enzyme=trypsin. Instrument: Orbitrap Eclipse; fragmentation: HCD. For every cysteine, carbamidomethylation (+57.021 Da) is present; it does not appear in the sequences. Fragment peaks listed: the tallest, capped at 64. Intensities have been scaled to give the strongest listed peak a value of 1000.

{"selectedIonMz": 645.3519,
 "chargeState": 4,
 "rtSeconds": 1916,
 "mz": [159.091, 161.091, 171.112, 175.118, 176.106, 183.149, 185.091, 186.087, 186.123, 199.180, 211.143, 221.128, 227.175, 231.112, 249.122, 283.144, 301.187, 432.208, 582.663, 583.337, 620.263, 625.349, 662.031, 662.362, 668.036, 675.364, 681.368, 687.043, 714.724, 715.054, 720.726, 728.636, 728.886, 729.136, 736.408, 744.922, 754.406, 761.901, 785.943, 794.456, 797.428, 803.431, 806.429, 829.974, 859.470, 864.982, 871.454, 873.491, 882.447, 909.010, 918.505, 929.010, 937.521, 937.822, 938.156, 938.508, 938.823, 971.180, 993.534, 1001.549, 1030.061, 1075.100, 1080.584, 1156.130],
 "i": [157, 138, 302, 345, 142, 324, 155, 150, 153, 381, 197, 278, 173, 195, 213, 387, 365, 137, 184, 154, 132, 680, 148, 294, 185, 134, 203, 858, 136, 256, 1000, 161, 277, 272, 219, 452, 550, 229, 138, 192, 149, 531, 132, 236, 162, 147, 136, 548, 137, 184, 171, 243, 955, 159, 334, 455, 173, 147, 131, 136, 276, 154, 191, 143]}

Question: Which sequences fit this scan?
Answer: AVFTTGQGASAVGLTAYVRRNPVSR 99%

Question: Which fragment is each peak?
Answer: 720.726 = y21+++, 937.521 = y18++, 687.043 = y20+++, 625.349 = y18+++, 754.406 = y22+++, 873.491 = y16++, 803.431 = y23+++, 744.922 = y13++, 175.118 = y1, 171.112 = b2, 221.128 = y4-NH3++, 1030.061 = y20++, 929.010 = y18-NH3++, 829.974 = y15++, 736.408 = y13-NH3++, 249.122 = int(FT), 231.112 = int(FT-H2O), 794.456 = y14++, 1080.584 = y21++, 668.036 = y19+++, 909.010 = y17++, 582.663 = y16+++, 186.087 = int(GQ), 864.982 = y16-NH3++, 785.943 = y14-NH3++, 1001.549 = y19++

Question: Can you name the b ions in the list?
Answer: b2.

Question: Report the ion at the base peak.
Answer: m/z 720.726 = y21+++; the last 21 residues (TGQGASAVGLTAYVRRNPVSR), charge 3+.

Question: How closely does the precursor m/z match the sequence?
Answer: By calculation the m/z is 645.3517, which means an error of +0.4 ppm.

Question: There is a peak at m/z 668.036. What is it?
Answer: The signal at m/z 668.036 is annotated y19+++: the last 19 residues (QGASAVGLTAYVRRNPVSR), charge 3+.